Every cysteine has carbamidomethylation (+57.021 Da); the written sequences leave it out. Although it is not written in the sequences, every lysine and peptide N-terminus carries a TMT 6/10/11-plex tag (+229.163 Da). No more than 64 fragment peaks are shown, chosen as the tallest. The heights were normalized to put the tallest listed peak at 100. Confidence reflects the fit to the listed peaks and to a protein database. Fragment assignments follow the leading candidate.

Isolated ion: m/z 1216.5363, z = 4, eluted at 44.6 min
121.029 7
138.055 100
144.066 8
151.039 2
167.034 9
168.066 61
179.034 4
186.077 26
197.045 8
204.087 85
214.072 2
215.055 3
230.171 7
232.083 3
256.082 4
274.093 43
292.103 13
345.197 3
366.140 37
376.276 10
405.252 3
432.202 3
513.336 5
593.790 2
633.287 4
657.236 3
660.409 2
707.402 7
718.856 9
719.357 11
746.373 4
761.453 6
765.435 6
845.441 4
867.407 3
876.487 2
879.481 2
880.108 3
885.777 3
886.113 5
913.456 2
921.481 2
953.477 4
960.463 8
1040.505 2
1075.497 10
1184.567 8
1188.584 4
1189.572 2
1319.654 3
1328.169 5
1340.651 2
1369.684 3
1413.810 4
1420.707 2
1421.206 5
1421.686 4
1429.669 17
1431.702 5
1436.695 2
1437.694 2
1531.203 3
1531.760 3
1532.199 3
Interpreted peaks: 138.055 -> ox HexNAc fragment, 204.087 -> ox HexNAc, 168.066 -> ox HexNAc-2H2O, 274.093 -> ox NeuAc-H2O, 366.140 -> ox HexHexNAc, 186.077 -> ox HexNAc-H2O, 292.103 -> ox NeuAc, 1075.497 -> b7, 376.276 -> y1, 144.066 -> ox HexNAc fragment, 960.463 -> b6, 230.171 -> tag ion, 761.453 -> y4, 1328.169 -> Y0++, 513.336 -> y2, 886.113 -> Y0+++ M+1, 953.477 -> Y1+++, 845.441 -> b5, 746.373 -> b4, 633.287 -> b3, 1188.584 -> b8, 345.197 -> b1, 657.236 -> ox HexHexNAcNeuAc, 885.777 -> Y0+++, 660.409 -> y3, 876.487 -> y5
Sequences that fit: {"DQCIVDDITYNVNDTFHK plus an N-glycan near 2206 Da; its composition is open, taking the precursor as the M+2 isotope peak": "high"}

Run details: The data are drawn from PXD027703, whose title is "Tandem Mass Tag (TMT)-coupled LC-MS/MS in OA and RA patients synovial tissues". Species sampled: Homo sapiens. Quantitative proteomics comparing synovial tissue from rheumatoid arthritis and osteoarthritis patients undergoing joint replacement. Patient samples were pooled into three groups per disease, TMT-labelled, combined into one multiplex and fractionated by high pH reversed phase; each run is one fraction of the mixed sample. Sample details: run type: fraction series; material: synovial tissue; mixed groups: rheumatoid arthritis pools and osteoarthritis pools; extract: high pH reversed-phase peptide fraction. Proteins were subjected to digestion with trypsin. Acquired on Q Exactive with HCD.